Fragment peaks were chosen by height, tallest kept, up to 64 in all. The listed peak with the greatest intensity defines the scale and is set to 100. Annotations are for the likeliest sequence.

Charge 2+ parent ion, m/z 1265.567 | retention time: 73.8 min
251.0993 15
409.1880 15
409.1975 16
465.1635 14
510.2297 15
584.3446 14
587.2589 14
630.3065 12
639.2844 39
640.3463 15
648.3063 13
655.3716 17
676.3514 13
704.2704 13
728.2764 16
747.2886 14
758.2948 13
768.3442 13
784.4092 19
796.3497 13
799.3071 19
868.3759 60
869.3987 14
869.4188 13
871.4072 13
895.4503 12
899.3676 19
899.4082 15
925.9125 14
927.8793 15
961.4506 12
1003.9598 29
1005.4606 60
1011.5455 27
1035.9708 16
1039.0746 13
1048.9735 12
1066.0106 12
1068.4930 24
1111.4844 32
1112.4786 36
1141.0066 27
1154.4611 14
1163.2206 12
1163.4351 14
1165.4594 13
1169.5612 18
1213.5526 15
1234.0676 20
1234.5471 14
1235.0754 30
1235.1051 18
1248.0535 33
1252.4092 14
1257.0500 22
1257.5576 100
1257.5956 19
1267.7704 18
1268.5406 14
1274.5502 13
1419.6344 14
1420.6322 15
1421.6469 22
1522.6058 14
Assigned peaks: 409.1880 (y3); 510.2297 (y4); 639.2844 (y5); 868.3759 (y7); 1068.4930 (y9); 1169.5612 (y10); 1419.6344 (y12); 1003.9598 (y18++); 251.0993 (b2); 728.2764 (b6); 799.3071 (b7); 1111.4844 (b10); 1274.5502 (b11); 1213.5526 (y21-NH3++); 1257.0500 (parent-NH3++); 465.1635 (internal ETM[Oxidation]S); 1112.4786 (b10 M+1); 1420.6322 (y12 M+1); 1421.6469 (y12 M+2)
Top hit: SYSWGM[Oxidation]AVNVYSTSITQETM[Oxidation]SR, probability 0.99
Explained intensity: 34% | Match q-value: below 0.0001 | Taxon: Homo sapiens | Observed mass: 2529.119 Da | Stretches of unproven order: S1-Y2, S3-W4, G5-M6, V8-V10, S14-I15, T16-Q17, M20-R22

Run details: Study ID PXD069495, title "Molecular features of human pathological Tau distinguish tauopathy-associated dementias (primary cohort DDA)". This one is from Homo sapiens. The sample: material: cerebral cortex; clinical group: chronic traumatic encephalopathy; extract: sarkosyl-insoluble fraction. Protein digestion was performed with trypsin. Measurements were performed with timsTOF Pro as the instrument.